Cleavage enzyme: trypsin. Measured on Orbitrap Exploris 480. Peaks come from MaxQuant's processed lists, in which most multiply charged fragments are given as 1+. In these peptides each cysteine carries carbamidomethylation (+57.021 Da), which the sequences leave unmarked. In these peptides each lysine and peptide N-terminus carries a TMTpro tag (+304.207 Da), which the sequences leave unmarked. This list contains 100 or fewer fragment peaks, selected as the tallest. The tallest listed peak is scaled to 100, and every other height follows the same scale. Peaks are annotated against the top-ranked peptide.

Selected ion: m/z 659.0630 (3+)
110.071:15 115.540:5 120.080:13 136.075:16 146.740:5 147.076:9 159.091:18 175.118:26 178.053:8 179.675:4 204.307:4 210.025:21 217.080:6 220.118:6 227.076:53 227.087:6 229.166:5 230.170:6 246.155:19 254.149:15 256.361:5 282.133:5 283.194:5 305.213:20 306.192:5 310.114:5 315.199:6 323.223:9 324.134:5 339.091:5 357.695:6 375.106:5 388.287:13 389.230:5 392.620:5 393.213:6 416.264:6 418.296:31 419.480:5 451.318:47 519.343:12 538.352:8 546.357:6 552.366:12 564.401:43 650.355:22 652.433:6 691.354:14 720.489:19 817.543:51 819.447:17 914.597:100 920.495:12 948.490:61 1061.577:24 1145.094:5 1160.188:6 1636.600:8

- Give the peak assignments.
  * 914.597 = y6
* 948.490 = b6
* 817.543 = y5
* 451.318 = y1
* 564.401 = y2
* 418.296 = b1
* 1061.577 = b7
* 305.213 = tag ion
* 720.489 = y4
* 819.447 = b5
* 254.149 = internal-PGV
* 920.495 = a6
* 519.343 = b2

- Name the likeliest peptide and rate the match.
  LTQGDELPPGVIK
Estimated probability: 99%